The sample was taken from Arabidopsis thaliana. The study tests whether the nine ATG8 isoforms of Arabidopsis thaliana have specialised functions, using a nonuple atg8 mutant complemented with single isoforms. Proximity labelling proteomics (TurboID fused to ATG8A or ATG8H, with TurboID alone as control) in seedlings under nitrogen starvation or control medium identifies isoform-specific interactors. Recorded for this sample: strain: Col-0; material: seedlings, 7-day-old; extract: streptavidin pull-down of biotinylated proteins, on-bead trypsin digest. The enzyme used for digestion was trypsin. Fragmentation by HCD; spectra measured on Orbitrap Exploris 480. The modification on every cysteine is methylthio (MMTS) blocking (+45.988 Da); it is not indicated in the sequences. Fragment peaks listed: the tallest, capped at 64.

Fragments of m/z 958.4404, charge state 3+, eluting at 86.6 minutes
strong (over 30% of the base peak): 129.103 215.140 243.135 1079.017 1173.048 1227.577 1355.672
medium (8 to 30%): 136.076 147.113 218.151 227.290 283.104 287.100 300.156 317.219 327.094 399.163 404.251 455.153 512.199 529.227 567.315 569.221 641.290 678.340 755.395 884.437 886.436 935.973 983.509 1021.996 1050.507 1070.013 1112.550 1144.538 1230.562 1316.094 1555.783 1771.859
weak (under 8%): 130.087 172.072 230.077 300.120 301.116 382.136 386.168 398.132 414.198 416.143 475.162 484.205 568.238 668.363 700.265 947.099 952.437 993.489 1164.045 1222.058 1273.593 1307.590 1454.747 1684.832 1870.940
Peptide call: LEGNDGMGGGDVSETVKDEVESTYSVAK 99%
Chemical formula: C118H189N31O50S; Precursor error: +2.6 ppm; Share of listed intensity explained: 90%; Neutral mass: 2872.299 Da
Explained peaks: y1-H2O at 129.103; y1-NH3 at 130.087; imm(Y) at 136.076; y1 at 147.113; internal-GN at 172.072; a2 at 215.140; y2 at 218.151; internal-ND at 230.077; b2 at 243.135; internal-EGN-H2O at 283.104; internal-GND at 287.100; b3 at 300.156; internal-EGN at 301.116; y3 at 317.219; y4 at 404.251; b4 at 414.198; internal-EGND at 416.143; b5-NH3 at 512.199; b5 at 529.227; y5 at 567.315; b6-H2O at 568.238; b6-NH3 at 569.221; y6 at 668.363; y12(2+) at 678.340; b7-NH3 at 700.265; y7 at 755.395; y8 at 884.437; y16(2+) at 886.436; y17(2+) at 935.973; p-H2O(3+) at 952.437; y9 at 983.509; y18(2+) at 993.489; y19(2+) at 1021.996; y20(2+) at 1050.507; y21-H2O(2+) at 1070.013; y21(2+) at 1079.017; y10 at 1112.550; y22(2+) at 1144.538; y23-H2O(2+) at 1164.045; y23(2+) at 1173.048; y24-NH3(2+) at 1222.058; y11 at 1227.577; y24(2+) at 1230.562; y26-NH3(2+) at 1307.590; y26(2+) at 1316.094; y12 at 1355.672; y13 at 1454.747; y14 at 1555.783; y15 at 1684.832; y16 at 1771.859; y17 at 1870.940